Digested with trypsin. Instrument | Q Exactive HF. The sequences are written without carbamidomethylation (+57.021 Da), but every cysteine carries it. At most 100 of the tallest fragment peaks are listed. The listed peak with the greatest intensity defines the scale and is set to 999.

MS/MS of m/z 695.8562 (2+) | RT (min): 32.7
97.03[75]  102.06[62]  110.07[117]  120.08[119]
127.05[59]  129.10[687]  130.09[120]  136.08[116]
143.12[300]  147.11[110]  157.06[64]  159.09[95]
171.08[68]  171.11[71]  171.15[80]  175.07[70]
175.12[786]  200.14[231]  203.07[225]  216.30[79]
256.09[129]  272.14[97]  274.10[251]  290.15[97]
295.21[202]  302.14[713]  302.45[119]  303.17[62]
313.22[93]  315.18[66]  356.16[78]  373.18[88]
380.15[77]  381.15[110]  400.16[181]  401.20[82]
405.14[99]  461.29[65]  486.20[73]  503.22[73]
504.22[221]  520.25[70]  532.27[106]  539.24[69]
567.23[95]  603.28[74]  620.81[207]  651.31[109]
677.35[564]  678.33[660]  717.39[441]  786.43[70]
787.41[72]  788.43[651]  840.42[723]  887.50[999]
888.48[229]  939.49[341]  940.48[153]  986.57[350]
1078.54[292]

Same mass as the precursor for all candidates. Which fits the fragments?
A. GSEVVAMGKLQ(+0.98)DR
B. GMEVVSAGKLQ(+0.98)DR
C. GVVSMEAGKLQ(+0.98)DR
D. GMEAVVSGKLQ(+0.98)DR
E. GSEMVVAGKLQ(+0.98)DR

E, i.e. GSEMVVAGKLQ(+0.98)DR.

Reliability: probable, 95%
Matched peaks: Imm-E = 102.06 | b2-H2O+ = 127.05 | y1+ = 175.12 | b3-H2O+ = 256.09 | y2-H2O+ = 272.14 | b3+ = 274.10 | y2+ = 290.15 | b4+ = 405.14 | b5-H2O+ = 486.20 | b5+ = 504.22 | y4+ = 532.27 | b6+ = 603.28 | y6+ = 717.39 | y7+ = 788.43 | y8+ = 887.50 | y9+ = 986.57